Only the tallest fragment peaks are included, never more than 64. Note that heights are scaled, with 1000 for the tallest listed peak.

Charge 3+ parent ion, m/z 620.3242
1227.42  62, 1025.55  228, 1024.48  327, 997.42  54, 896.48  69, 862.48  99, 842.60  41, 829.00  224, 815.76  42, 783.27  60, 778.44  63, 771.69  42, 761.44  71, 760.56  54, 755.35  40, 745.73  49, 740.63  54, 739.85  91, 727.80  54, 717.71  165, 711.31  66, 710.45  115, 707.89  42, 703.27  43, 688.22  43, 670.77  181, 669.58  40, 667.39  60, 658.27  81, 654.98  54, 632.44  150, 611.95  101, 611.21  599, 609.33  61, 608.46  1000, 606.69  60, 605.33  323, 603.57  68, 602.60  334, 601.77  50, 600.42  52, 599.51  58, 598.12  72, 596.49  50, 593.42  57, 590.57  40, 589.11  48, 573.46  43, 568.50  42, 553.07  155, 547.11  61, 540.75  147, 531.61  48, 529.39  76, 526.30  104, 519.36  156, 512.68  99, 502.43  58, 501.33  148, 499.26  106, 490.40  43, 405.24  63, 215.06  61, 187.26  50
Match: ALNQVEQLTTELNTER
Estimated probability: 99%
Modified residues: none | Bond coverage: 9 of 15 | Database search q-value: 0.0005 | Precursor neutral mass: 1857.951 Da
Labelled peaks: y3 at 405.24, y4 at 519.36, y5 at 632.44, y6 at 761.44, y7 at 862.48, y10²⁺ at 602.60, y11²⁺ at 667.39, b5 at 526.30, b8 at 896.48, b9²⁺ at 499.26, b12²⁺ at 670.77, b14²⁺ at 778.44, y4-H2O at 501.33, y14-H2O²⁺ at 829.00, b9-H2O²⁺ at 490.40, b10-H2O²⁺ at 540.75, b11-H2O²⁺ at 605.33, y4-H2O iso1 at 502.43

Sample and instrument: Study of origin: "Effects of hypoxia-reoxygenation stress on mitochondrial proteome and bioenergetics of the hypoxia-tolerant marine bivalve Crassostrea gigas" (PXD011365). The sample was sourced from Magallana gigas. The study asks how hypoxia-reoxygenation stress changes mitochondrial function and the mitochondrial proteome and phosphoproteome of the hypoxia-tolerant Pacific oyster. Gill mitochondria from oysters exposed to normoxia (control), 24 h hypoxia, or hypoxia followed by 1 h reoxygenation were analysed. Total mitochondrial proteome (n=3 per condition) and phosphoprotein-enriched fractions (n=5 per condition) were measured. Experimental condition: material: gill mitochondria. Protein cleavage by trypsin. The fragmentation method was CID. Expect fragment mass errors of up to 0.5 m/z.